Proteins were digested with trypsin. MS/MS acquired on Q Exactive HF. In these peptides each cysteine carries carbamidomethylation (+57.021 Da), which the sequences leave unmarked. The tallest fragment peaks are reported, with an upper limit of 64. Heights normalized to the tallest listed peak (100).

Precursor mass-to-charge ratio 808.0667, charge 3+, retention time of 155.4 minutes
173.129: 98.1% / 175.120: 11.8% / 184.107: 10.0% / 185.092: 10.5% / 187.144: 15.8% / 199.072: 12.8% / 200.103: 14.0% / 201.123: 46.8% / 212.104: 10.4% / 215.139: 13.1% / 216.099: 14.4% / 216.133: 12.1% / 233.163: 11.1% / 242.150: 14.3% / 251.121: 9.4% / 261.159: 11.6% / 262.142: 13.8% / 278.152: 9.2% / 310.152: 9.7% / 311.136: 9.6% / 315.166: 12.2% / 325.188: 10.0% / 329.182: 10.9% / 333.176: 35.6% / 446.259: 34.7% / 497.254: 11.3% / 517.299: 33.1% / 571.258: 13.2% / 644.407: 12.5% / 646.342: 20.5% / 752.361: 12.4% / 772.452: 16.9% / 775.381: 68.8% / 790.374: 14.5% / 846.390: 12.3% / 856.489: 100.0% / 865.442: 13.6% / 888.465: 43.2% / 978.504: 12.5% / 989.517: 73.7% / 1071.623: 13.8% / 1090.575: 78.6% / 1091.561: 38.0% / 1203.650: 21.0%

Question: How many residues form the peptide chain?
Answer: Residue count: 23.

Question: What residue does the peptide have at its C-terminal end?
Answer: K = lysine.

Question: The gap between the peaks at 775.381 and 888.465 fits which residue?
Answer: Observed 113.084, residue mass 113.084, matched to leucine or isoleucine (L/I).

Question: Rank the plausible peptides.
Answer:
1. SLQADTTNTDTALTTLEEALADK | 99%

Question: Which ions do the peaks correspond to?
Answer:
- 173.129: a2
- 187.144: int(LT-CO)
- 200.103: int(QA)
- 201.123: b2
- 215.139: int(LT)
- 216.099: int(TN)
- 242.150: int(LQ)
- 262.142: y2
- 315.166: y3-H2O
- 329.182: b3
- 333.176: y3
- 446.259: y4
- 517.299: y5
- 646.342: y6
- 775.381: y7
- 888.465: y8
- 989.517: y9
- 1090.575: y10
- 1203.650: y11

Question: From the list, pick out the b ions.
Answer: b2 and b3.

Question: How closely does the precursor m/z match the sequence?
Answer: With a calculated m/z of 808.0659, the error comes to +1.0 ppm.

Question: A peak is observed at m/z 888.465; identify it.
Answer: The peak at m/z 888.465 is the ion y8, which here means the last 8 residues (LEEALADK), charge 1+.

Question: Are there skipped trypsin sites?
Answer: It has none.